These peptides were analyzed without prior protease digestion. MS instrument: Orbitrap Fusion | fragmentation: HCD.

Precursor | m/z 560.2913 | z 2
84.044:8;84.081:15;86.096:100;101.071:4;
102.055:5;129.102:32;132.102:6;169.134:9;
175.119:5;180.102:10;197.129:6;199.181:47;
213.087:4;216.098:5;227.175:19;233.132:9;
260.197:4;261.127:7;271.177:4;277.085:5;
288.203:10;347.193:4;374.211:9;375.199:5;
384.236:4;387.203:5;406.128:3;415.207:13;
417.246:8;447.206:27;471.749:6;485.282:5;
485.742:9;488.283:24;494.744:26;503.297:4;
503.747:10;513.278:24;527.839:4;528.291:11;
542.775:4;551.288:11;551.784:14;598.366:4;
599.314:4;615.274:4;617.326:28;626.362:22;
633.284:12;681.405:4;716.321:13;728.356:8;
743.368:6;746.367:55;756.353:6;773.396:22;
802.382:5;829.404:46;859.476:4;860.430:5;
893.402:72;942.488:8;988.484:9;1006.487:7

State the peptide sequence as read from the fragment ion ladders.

The precursor, m/z 560.2913 with charge state 2+, has neutral mass 1118.568 Da.

y ladder, read from the C-terminal end, beginning with water plus a proton (19.018):
y1 132.102: +113.084 = L/I
y2 288.203: +156.101 = R
y3 417.246: +129.043 = E
y4 488.283: +71.037 = A
y5 617.326: +129.043 = E
y6 746.367: +129.041 = E
y7 893.402: +147.035 = M(+15.99)
y8 1006.487: +113.085 = L/I
Between the last y ion and the whole peptide (MH+): 113.09 = L/I

With a proton (1.007) as the starting point, the b ladder from the N-terminus reads:
b2 227.175: +226.168 = perhaps L/I + L/I
b3 374.211: +147.036 = M(+15.99)
b? 988.484: +614.273 = unidentified residues
Spacing between the final b ion and MH+ minus water: 113.08 = L/I

The sequence assigned to this spectrum is LLM[Oxidation]EEAERI, and its computed mass is 1118.564 Da. The mass differences alone cannot distinguish L from I.

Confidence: near certain
Peak identities:
m/z 86.096: imm(L/I)
m/z 893.402: y7
m/z 746.367: y6
m/z 199.181: a2
m/z 829.404: y7-CH4SO
m/z 617.326: y5
m/z 447.206: y7 2+
m/z 494.744: b8 2+
m/z 488.283: y4
m/z 227.175: b2
m/z 415.207: y7-CH4SO 2+
m/z 551.288: precursor-H2O 2+
m/z 528.291: precursor-CH4SO 2+
m/z 288.203: y2
m/z 503.747: y8 2+
m/z 233.132: internal LM[Oxidation]-CO
m/z 988.484: b8
m/z 485.742: b8-H2O 2+
m/z 374.211: b3
m/z 84.044: imm(E-H2O)
m/z 942.488: y8-CH4SO
m/z 728.356: y6-H2O
m/z 417.246: y3
m/z 261.127: internal LM[Oxidation]
m/z 1006.487: y8
m/z 471.749: y8-CH4SO 2+
m/z 132.102: y1
m/z 277.085: internal M[Oxidation]E
m/z 102.055: imm(E)
m/z 271.177: y2-NH3
m/z 599.314: y5-H2O
m/z 406.128: internal M[Oxidation]EE